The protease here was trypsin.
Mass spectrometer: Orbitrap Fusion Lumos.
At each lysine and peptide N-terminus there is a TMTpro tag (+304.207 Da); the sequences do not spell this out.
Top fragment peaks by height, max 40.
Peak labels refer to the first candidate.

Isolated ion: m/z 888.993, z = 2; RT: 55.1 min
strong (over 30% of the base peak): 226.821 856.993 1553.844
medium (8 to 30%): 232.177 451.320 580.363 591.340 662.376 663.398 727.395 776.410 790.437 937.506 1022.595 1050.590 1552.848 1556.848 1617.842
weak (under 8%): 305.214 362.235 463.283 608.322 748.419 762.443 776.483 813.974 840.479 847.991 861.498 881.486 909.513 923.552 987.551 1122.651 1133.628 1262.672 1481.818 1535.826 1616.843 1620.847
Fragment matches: 451.32 [y1 +K], 580.36 [y2 +E], 727.40 [y3 +M(+15.99)], 840.48 [y4 +I], 987.55 [y5 +F], 362.24 [b1 +G], 463.28 [b2 +T], 591.34 [b3 +Q], 662.38 [b4 +A], 790.44 [b5 +Q], 937.51 [b6 +F], 1050.59 [b7 +I], 663.40 [y3-CH4SO], 776.48 [y4-CH4SO], 923.55 [y5-CH4SO], 1122.65 [y7-CH4SO], 1133.63 [b8-CH4SO], 1262.67 [b9-CH4SO], 762.44 [a5], 909.51 [a6], 1022.60 [a7], 856.99 [parent-CH4SO++], 305.21 [tag ion]
Best candidate: GTQAQFIM(+15.99)EK
ID confidence: 99%
Calculated monoisotopic mass: 1775.9737 Da
Share of listed intensity explained: 59%
Observed mass: 1775.971 Da
Order not fixed by the main ion series: none